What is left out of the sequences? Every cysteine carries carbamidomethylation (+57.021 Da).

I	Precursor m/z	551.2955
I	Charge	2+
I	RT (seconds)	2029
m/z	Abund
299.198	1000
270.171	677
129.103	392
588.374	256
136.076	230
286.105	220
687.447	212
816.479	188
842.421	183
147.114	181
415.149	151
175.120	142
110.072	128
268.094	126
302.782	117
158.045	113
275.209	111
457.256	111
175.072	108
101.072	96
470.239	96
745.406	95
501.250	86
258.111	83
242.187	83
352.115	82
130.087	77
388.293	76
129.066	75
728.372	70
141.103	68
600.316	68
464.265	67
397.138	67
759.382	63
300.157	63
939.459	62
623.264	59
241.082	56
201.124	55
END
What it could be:
#1 [Formyl]-EQEVAELKK [0.85]
Modified residues: formylation on the N-terminus
Formula: C47H80N12O18
Error: +4.6 ppm
Cleavages seen: 7 of 8
Neutral mass: 1100.576 Da
Ion assignments: 101.072 -> Q immonium, 129.103 -> y1-H2O, 130.087 -> y1-NH3, 147.114 -> y1, 158.045 -> b1, 258.111 -> a2, 268.094 -> b2-H2O, 275.209 -> y2, 286.105 -> b2, 300.157 -> internal EVA, 388.293 -> y3, 397.138 -> b3-H2O, 415.149 -> b3, 464.265 -> y8-NH3 2+, 588.374 -> y5, 687.447 -> y6, 816.479 -> y7

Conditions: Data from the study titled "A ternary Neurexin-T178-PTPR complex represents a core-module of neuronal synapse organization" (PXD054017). The study's record names Mus musculus and Rattus norvegicus. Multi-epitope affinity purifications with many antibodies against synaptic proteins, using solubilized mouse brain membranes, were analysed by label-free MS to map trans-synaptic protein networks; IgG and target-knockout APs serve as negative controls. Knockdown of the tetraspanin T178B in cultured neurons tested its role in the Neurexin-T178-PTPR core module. The digestion used trypsin. Note that fragmentation was by HCD.